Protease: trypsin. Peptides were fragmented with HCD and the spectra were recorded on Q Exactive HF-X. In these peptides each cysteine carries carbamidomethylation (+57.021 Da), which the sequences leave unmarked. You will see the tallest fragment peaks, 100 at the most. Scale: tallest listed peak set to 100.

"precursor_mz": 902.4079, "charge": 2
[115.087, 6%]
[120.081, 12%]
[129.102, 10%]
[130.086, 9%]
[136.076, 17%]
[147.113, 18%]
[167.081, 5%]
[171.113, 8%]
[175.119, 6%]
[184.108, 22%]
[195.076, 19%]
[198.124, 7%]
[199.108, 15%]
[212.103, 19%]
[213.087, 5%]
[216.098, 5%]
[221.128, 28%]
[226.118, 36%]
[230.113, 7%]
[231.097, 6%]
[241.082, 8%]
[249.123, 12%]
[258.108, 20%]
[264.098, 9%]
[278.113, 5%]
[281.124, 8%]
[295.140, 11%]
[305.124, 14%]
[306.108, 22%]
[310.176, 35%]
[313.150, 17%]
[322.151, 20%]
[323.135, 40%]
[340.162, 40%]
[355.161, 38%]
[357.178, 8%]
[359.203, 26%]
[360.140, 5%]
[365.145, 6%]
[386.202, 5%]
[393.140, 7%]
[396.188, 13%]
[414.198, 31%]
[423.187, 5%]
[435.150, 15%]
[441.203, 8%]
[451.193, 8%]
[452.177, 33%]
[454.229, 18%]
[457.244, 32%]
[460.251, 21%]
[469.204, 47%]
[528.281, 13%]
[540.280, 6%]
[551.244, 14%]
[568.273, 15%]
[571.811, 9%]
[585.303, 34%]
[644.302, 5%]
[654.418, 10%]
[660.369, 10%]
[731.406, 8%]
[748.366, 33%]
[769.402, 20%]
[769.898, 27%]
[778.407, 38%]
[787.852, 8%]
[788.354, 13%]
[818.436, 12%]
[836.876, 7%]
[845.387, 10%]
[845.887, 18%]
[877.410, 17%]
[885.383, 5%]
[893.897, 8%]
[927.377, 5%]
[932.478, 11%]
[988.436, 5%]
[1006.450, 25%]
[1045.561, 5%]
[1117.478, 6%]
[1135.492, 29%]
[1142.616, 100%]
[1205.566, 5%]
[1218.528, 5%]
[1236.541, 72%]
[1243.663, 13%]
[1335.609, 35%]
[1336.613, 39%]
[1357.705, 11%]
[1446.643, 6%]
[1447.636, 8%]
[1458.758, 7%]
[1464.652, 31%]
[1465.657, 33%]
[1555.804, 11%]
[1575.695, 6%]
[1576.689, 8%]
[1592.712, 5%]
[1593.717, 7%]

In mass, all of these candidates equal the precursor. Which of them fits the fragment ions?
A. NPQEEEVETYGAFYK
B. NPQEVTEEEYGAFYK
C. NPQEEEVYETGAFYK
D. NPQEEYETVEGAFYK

The peptide is NPQEVTEEEYGAFYK (B).

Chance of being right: 0.99
Identified fragments:
ion	m/z
y(10)	1236.541
b(4)	469.204
b(3)-NH3	323.135
b(3)	340.162
y(11) 13C	1336.613
internal PQE	355.161
internal PQ	226.118
y(11)	1335.609
y(2)	310.176
y(5)	585.303
b(4)-NH3	452.177
y(6)	748.366
y(12) 13C	1465.657
y(3)	457.244
y(12)	1464.652
y(9)	1135.492
y(8)	1006.450
a(2)	184.108
internal QE	258.108
b(3)-H2O	322.151
b(2)	212.103
b(2)-NH3	195.076
internal PQEV	454.229
y(1)	147.113
y(14)++ 13C	845.887
y(7)	877.410
Imm-Y	136.076
b(5)	568.273
b(5)-NH3	551.244
y(4)	528.281
y(13)-H2O++ 13C	788.354
Imm-F	120.081
y(1)-H2O	129.102
y(14)++	845.387
y(1)-NH3	130.086
internal QEV	357.178
y(13)-H2O++	787.852
precursor-NH3++	893.897
y(12)-NH3	1447.636
b(4)-H2O	451.193
y(13)-NH3 13C	1576.689
y(13) 13C	1593.717
internal QE-CO	230.113
internal PQ-CO	198.124
y(14)-NH3++	836.876
y(12)-H2O	1446.643
y(13)-NH3	1575.695
y(9)-H2O	1117.478
internal TE	231.097
a(5)	540.280
internal TE-H2O	213.087
y(13)	1592.712
internal TEE	360.140
y(10)-H2O	1218.528
y(8)-H2O	988.436